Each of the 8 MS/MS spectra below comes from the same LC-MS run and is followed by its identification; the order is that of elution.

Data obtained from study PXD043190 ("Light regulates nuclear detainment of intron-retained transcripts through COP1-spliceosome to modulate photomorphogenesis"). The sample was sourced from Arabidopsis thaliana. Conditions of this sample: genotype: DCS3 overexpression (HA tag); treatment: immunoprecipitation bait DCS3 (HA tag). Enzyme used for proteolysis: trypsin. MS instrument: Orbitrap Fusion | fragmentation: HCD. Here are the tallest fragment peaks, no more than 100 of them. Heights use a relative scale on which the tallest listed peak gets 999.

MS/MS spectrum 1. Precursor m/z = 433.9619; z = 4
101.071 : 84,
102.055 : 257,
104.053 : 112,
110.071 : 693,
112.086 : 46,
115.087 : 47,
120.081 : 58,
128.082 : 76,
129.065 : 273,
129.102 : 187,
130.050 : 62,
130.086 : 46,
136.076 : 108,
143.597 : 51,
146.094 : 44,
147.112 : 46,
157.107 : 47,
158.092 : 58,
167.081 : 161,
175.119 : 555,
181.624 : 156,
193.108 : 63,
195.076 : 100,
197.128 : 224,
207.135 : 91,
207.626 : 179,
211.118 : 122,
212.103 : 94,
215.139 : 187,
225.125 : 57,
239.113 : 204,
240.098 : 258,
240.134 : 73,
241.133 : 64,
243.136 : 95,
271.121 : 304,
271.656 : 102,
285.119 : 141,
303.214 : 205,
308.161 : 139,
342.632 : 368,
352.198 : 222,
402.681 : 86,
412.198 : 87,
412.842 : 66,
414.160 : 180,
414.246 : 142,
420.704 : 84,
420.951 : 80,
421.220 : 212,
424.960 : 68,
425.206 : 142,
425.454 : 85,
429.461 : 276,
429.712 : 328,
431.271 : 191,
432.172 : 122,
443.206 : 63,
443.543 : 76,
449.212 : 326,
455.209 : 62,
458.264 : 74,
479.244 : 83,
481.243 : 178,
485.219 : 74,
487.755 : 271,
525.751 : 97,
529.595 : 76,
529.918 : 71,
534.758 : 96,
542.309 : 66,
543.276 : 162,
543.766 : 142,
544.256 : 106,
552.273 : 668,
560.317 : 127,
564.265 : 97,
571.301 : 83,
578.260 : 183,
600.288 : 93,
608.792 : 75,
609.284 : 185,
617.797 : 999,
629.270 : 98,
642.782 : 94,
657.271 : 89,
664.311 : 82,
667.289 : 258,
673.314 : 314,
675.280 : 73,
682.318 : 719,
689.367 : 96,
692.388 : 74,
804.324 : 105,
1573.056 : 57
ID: QQLEMEREEEQKR - 0.99
PTMs: none
Chemical formula: C69H117N23O27S
Explained peaks: 617.797 (y9 2+); 682.318 (y10 2+); 552.273 (y8 2+); 175.119 (y1); 429.712 (precursor-NH3 4+); 449.212 (b7-H2O 2+); 673.314 (y10-H2O 2+); 429.461 (precursor-H2O 4+); 487.755 (y7 2+); 240.098 (b2-NH3); 102.055 (immonium E); 352.198 (b3-H2O); 303.214 (y2); 239.113 (b2-H2O); 431.271 (y3); 215.139 (internal LE-CO); 609.284 (y9-NH3 2+); 578.260 (b9-H2O 2+); 207.626 (y3-NH3 2+); 481.243 (b4-H2O); 543.276 (y8-H2O 2+); 543.766 (y8-NH3 2+); 414.246 (y3-NH3); 560.317 (y4); 104.053 (immonium M); 271.656 (y4-H2O 2+); 689.367 (y5); 243.136 (internal LE); 642.782 (b10-H2O 2+); 412.198 (y9 3+); 101.071 (a1); 479.244 (y7-NH3 2+); 608.792 (y9-H2O 2+); 542.309 (y4-H2O); 455.209 (y10 3+); 158.092 (y1-NH3); 225.125 (internal LE-H2O); 143.597 (y2-NH3 2+); 112.086 (immonium R-NH3)

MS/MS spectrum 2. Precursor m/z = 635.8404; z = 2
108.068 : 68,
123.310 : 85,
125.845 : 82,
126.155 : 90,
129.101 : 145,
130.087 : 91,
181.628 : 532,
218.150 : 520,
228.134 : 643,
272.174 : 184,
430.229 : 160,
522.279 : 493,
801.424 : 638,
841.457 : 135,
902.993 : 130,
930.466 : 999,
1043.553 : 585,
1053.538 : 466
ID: LNIENRTAPDK - 0.90
PTMs: none
Chemical formula: C53H91N17O19
From protein: ZCF37 (C24_LOCUS1020, A0A5S9TNG5)
Explained peaks: 930.466 (y8); 228.134 (b2); 801.424 (y7); 1043.553 (y9); 522.279 (y9 2+); 430.229 (y4); 129.101 (y1-H2O); 841.457 (b7); 130.087 (y1-NH3)

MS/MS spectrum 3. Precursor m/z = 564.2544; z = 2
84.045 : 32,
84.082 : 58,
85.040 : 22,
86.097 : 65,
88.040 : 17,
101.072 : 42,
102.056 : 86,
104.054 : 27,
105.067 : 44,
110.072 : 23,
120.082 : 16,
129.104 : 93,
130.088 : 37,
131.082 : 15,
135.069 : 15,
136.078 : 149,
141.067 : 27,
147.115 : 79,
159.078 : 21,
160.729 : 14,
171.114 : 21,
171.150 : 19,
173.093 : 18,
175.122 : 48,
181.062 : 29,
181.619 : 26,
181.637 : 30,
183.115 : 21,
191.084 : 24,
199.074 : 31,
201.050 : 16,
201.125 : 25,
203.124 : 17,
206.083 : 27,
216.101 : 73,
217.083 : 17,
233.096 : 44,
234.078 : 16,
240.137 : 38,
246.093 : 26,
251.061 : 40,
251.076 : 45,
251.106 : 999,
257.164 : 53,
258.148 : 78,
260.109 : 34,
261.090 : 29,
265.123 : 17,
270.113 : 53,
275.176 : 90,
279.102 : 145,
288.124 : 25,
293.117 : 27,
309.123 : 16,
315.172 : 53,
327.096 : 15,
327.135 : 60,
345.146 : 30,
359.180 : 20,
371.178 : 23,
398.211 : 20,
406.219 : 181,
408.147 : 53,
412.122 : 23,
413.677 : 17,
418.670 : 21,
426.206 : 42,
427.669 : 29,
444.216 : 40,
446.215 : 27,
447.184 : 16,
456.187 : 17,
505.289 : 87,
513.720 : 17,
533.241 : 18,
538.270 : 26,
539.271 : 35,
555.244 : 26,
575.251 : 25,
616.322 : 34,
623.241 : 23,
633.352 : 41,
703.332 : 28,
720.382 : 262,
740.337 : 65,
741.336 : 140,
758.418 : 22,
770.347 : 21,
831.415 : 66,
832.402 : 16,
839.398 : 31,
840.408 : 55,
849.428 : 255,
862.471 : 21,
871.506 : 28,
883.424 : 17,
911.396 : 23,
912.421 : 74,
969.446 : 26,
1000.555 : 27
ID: DYESQVMQK - 0.99
PTMs: none
Chemical formula: C47H74N12O18S
Explained peaks: 251.106 (a2); 720.382 (y6); 849.428 (y7); 406.219 (y3); 136.078 (immonium Y); 279.102 (b2); 129.104 (y1-H2O); 275.176 (y2); 505.289 (y4); 102.056 (immonium E); 147.115 (y1); 258.148 (y2-NH3); 216.101 (internal SQ); 831.415 (y7-H2O); 327.135 (internal ESQ-H2O); 84.082 (immonium K-NH3); 315.172 (internal SQV); 257.164 (y2-H2O); 408.147 (b3); 101.072 (immonium Q); 633.352 (y5); 444.216 (internal ESQV); 130.088 (y1-NH3); 260.109 (internal MQ); 616.322 (y5-NH3); 84.045 (immonium E-H2O); 345.146 (internal ESQ); 261.090 (b2-H2O); 446.215 (internal SQVM); 104.054 (immonium M); 293.117 (internal YE); 623.241 (b5); 359.180 (internal QVM); 88.040 (a1); 265.123 (internal YE-CO); 832.402 (y7-NH3)

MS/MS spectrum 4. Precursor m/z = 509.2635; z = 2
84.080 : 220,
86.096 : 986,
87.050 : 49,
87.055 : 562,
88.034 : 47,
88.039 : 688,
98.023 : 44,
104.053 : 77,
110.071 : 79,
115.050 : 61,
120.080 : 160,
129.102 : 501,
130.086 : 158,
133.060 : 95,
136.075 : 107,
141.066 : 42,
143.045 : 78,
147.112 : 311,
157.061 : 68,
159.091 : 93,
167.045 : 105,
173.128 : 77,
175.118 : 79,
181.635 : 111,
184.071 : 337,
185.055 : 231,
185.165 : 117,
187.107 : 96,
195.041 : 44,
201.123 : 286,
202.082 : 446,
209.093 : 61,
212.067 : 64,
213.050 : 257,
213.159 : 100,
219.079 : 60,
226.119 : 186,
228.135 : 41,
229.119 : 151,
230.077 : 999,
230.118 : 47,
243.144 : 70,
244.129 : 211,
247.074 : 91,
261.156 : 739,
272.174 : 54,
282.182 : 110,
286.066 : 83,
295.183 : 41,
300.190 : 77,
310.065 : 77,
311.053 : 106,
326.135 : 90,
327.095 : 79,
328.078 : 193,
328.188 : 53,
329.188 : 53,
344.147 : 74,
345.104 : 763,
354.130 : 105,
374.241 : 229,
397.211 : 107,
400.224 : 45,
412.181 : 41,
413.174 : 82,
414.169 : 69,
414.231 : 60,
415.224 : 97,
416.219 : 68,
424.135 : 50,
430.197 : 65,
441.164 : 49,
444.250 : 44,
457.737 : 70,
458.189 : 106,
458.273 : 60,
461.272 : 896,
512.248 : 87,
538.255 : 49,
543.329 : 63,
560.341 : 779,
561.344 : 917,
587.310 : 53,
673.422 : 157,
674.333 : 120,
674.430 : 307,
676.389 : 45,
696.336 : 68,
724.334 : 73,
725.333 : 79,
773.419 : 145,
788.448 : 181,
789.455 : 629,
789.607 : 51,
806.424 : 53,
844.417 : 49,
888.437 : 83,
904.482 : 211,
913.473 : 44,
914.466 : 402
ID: NDDIVSLNK - 0.99
PTMs: none
Chemical formula: C42H72N12O17
Explained peaks: 230.077 (b2); 86.096 (immonium L/I); 461.272 (y4); 560.341 (y5); 345.104 (b3); 261.156 (y2); 88.039 (immonium D); 87.055 (a1); 129.102 (y1-H2O); 202.082 (a2); 147.112 (y1); 201.123 (internal SL); 213.050 (b2-NH3); 374.241 (y3); 84.080 (immonium K-NH3); 244.129 (y2-NH3); 328.078 (b3-NH3); 788.448 (y7); 130.086 (y1-NH3); 673.422 (y6); 229.119 (internal DI); 185.165 (internal IV-CO); 282.182 (internal IVS-H2O); 458.189 (b4); 213.159 (internal IV); 187.107 (internal VS); 327.095 (b3-H2O); 173.128 (internal SL-CO); 300.190 (internal IVS); 344.147 (internal DDI); 243.144 (y2-H2O); 212.067 (b2-H2O); 328.188 (internal DIV); 441.164 (b4-NH3); 444.250 (y4-NH3); 228.135 (internal LN)

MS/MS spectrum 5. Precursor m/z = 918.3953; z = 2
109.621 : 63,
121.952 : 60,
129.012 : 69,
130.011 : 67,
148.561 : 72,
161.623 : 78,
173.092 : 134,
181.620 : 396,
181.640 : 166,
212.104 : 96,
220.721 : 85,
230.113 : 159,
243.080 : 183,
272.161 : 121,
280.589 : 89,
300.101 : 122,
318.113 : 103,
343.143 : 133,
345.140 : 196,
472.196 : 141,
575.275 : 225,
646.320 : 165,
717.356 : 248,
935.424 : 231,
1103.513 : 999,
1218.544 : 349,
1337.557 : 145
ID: EMGATQDPASMAANQEGK - 0.90
PTMs: none
Chemical formula: C72H118N22O30S2
Explained peaks: 1103.513 (y11); 1218.544 (y12); 717.356 (y7); 935.424 (y9); 575.275 (y5); 345.140 (internal TQD); 243.080 (b2-H2O); 646.320 (y6); 230.113 (internal TQ); 173.092 (internal AT); 300.101 (b3-H2O); 318.113 (b3); 212.104 (internal TQ-H2O)

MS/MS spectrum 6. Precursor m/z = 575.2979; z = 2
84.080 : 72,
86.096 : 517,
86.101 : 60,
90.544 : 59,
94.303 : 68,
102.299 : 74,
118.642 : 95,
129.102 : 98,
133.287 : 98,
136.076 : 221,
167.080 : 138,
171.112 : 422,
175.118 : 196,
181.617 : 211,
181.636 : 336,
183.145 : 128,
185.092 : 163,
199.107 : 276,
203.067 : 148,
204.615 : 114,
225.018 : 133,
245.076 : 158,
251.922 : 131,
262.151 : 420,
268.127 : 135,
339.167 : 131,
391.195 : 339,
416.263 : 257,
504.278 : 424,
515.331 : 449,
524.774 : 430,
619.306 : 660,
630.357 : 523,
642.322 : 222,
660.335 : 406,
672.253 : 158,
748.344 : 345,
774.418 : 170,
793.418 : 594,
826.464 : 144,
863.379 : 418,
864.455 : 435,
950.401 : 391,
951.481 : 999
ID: TPSAYDVVAAR - 0.99
PTMs: none
Chemical formula: C50H80N14O17
From protein: Protein ENHANCED DISEASE RESISTANCE 4 (EDR4, Q9FHK4)
Explained peaks: 951.481 (y9); 793.418 (y7); 630.357 (y6); 515.331 (y5); 864.455 (y8); 524.774 (y10 2+); 171.112 (a2); 199.107 (b2); 416.263 (y4); 136.076 (immonium Y); 175.118 (y1); 185.092 (internal PS); 167.080 (internal PS-H2O); 268.127 (b3-H2O); 339.167 (b4-H2O)
Likely also present: KPPSYSISDEDLESR/3 at m/z 574.94, with 262.151 (y2); 391.195 (y3); 504.278 (y4); 619.306 (y5); 660.335 (b6); 748.344 (y6); 950.401 (y8)

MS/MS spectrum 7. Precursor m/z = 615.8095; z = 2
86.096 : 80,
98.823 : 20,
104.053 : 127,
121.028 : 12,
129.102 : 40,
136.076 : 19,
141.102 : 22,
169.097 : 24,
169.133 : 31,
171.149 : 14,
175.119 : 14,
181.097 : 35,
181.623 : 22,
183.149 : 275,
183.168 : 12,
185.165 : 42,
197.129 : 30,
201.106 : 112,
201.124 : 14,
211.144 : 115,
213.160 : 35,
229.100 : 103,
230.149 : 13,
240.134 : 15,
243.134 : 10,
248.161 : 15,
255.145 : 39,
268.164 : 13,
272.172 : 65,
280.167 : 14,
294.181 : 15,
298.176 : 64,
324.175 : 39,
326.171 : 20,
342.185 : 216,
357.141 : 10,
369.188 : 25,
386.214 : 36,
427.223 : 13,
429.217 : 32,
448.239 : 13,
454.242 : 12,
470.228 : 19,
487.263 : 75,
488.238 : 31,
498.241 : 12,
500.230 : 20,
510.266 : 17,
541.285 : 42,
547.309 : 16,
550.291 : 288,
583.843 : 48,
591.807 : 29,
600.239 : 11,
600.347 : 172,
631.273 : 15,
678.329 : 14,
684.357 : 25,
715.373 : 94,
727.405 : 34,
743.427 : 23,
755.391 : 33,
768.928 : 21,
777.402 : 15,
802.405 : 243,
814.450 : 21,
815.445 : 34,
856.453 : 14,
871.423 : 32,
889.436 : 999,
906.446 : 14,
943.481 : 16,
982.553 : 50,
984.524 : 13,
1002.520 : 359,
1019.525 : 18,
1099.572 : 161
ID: MPISSDLTNPR - 0.99
PTMs: none
Chemical formula: C51H87N15O18S
Explained peaks: 889.436 (y8); 1002.520 (y9); 550.291 (y10 2+); 183.149 (internal PI-CO); 802.405 (y7); 342.185 (b3); 600.347 (y5); 1099.572 (y10); 104.053 (immonium M); 211.144 (internal PI); 201.106 (a2); 229.100 (b2); 715.373 (y6); 86.096 (immonium L/I); 487.263 (y4); 272.172 (y2); 298.176 (internal PIS); 541.285 (y10-H2O 2+); 324.175 (b3-H2O); 255.145 (y2-NH3); 386.214 (y3); 871.423 (y8-H2O); 429.217 (b4); 369.188 (y3-NH3); 631.273 (b6); 175.119 (y1); 201.124 (internal IS); 280.167 (internal PIS-H2O); 498.241 (b5-H2O)

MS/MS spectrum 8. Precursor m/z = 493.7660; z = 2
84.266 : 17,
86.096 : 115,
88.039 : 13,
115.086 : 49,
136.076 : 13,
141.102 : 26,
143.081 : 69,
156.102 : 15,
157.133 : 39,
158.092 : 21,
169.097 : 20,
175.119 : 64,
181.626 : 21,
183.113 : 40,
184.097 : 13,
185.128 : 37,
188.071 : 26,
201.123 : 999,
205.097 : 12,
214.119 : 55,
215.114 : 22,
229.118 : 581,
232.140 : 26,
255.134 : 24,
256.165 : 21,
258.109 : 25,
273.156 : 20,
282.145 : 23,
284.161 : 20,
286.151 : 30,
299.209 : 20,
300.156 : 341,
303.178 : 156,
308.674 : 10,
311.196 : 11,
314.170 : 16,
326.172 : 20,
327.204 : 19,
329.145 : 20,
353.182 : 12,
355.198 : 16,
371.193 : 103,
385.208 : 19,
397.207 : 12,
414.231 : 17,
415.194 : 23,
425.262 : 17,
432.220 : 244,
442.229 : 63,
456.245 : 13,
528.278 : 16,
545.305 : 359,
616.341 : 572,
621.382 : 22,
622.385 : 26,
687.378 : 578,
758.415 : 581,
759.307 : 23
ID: DLAAAIEAGR - 0.99
PTMs: none
Chemical formula: C41H71N13O15
Explained peaks: 201.123 (a2); 229.118 (b2); 758.415 (y8); 687.378 (y7); 616.341 (y6); 545.305 (y5); 300.156 (b3); 432.220 (y4); 303.178 (y3); 86.096 (immonium L/I); 371.193 (b4); 143.081 (internal AA); 175.119 (y1); 442.229 (b5); 214.119 (internal AAA); 115.086 (internal AA-CO); 157.133 (internal LA-CO); 185.128 (internal LA); 286.151 (y3-NH3); 232.140 (y2); 258.109 (internal EAG); 415.194 (y4-NH3); 282.145 (b3-H2O); 215.114 (y2-NH3); 158.092 (y1-NH3); 256.165 (internal LAA); 273.156 (y5 2+); 327.204 (internal LAAA); 385.208 (internal AAIE); 314.170 (internal AIE); 528.278 (y5-NH3); 88.039 (a1); 353.182 (b4-H2O); 308.674 (y6 2+)